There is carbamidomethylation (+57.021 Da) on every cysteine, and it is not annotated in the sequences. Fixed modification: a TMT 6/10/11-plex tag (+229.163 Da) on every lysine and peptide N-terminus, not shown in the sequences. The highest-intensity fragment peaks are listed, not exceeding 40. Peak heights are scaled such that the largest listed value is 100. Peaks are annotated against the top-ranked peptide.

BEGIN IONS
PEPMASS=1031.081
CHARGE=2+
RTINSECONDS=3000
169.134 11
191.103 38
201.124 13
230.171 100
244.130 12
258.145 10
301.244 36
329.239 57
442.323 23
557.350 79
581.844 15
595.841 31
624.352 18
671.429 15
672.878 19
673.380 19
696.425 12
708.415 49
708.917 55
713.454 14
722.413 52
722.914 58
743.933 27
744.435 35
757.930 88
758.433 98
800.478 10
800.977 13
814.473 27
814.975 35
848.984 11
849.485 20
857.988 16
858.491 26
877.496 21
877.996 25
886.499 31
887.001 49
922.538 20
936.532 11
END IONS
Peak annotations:
- 191.103: y2
- 201.124: internal-IS
- 230.171: whole tag
- 244.130: internal-SGV
- 258.145: internal-ISG
- 301.244: a1
- 329.239: b1
- 442.323: b2
- 557.350: b3
- 595.841: b9++
- 624.352: b10++
- 672.878: b11++
- 673.380: b11++ iso1
- 696.425: b4-NH3
- 713.454: b4
- 722.413: b12++
- 722.914: b12++ iso1
- 757.930: b13++
- 758.433: b13++ iso1
- 814.473: y9
- 848.984: b15-H2O++
- 849.485: b15-H2O++ iso1
- 857.988: b15++
- 858.491: b15++ iso1
- 877.496: b16-H2O++
- 877.996: b16-H2O++ iso1
- 886.499: b16++
- 887.001: b16++ iso1
Assignment: VLDRPGPPEGPVAISGVTA
Confidence: very strong
Elemental formula: C89[13C]4H154N23[15N]O28; Monoisotopic mass: 2060.1469 Da; Explained intensity: 77%; Bond coverage: 12 of 18; Neutral mass: 2060.147 Da

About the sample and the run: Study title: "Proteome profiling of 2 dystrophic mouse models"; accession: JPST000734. Sample origin: Mus musculus. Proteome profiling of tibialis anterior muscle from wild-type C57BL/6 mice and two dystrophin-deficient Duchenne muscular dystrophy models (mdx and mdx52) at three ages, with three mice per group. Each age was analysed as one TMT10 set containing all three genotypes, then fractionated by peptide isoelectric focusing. Conditions of this sample: strain: C57BL/6 background; material: tibialis anterior muscle; health: mixed: healthy and Duchenne muscular dystrophy models; multiplexed genotypes: wild type, mdx, mdx52 (3 mice each); fraction: IEF fraction 37. Protein digestion was performed with trypsin. Fragmentation was carried out by HCD, with Q Exactive as the instrument.